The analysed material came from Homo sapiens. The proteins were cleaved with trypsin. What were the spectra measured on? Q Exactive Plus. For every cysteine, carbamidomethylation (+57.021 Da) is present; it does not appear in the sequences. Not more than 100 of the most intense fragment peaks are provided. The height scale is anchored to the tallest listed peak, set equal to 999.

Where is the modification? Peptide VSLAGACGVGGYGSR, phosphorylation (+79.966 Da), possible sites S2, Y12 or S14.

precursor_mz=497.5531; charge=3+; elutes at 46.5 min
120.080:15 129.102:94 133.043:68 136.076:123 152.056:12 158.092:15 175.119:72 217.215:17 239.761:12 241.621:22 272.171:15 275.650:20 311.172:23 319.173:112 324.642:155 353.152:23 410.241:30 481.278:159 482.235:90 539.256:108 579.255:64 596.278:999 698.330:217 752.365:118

The modification is located at S2, i.e. VS[Phospho]LAGACGVGGYGSR. Supporting ion data: y5 at 539.256, y6 at 596.278 and y8 at 752.365. Fit: S2, not Y12. The signal assigned to y3 at 319.173, y6 at 596.278 and y8 at 752.365 is compatible with S2 and not with S14.

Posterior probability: 99%
Assignments:
ion	m/z
y1	175.119
y3	319.173
y4	482.235
y4^2	241.621
y5	539.256
y6	596.278
y8	752.365
b6	579.255
y1-NH3	158.092
b5-H3PO4	410.241
b6-H3PO4	481.278
b8-H3PO4	698.330
immonium C(cam)	133.043
immonium Y	136.076